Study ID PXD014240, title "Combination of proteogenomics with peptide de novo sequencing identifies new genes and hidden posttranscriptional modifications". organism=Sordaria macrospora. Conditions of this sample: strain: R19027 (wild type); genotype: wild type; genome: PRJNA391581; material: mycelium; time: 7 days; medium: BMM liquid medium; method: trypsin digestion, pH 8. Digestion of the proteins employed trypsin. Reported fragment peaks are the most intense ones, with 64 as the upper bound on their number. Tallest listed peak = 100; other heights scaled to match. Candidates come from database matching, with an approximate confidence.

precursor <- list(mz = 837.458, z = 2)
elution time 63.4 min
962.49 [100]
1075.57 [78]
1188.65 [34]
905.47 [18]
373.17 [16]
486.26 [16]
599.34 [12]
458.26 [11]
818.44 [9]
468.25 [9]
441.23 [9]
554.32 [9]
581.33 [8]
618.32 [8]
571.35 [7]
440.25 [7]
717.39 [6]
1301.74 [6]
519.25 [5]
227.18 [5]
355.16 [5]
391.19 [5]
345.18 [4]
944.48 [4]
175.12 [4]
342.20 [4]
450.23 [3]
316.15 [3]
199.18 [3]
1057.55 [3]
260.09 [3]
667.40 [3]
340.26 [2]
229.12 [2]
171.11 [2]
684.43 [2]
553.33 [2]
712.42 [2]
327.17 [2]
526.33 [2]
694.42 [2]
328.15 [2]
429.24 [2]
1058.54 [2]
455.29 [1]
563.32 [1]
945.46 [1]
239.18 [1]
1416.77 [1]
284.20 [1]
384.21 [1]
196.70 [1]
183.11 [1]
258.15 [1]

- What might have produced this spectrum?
  LGSDLLLGSTVVQSER
Reliability: near certain, 99%

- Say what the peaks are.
  * 175.12 = y(1)
* 391.19 = y(3)
* 519.25 = y(4)
* 618.32 = y(5)
* 717.39 = y(6)
* 818.44 = y(7)
* 905.47 = y(8)
* 962.49 = y(9)
* 1075.57 = y(10)
* 1188.65 = y(11)
* 1301.74 = y(12)
* 1416.77 = y(13)
* 171.11 = b(2)
* 258.15 = b(3)
* 373.17 = b(4)
* 486.26 = b(5)
* 599.34 = b(6)
* 712.42 = b(7)
* 944.48 = y(9)-H2O
* 945.46 = y(9)-NH3
* 1057.55 = y(10)-H2O
* 1058.54 = y(10)-NH3
* 355.16 = b(4)-H2O
* 468.25 = b(5)-H2O
* 581.33 = b(6)-H2O
* 694.42 = b(7)-H2O
* 345.18 = a(4)
* 458.26 = a(5)
* 571.35 = a(6)
* 684.43 = a(7)
* 199.18 = internal LL-CO
* 227.18 = internal LL
* 229.12 = internal DL
* 260.09 = internal GSD
* 284.20 = internal LLG
* 316.15 = internal SDL
* 340.26 = internal LLL
* 342.20 = internal DLL
* 429.24 = internal SDLL
* 455.29 = internal DLLL

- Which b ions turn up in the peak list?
  b2, b3, b4, b5, b6 and b7.

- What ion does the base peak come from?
  m/z 962.49, ion y(9), the last 9 residues (GSTVVQSER), charge 1+.

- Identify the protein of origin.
  Amine oxidase domain-containing protein (SMACR_05649, A0A8S8ZDI6), residues 258 to 273.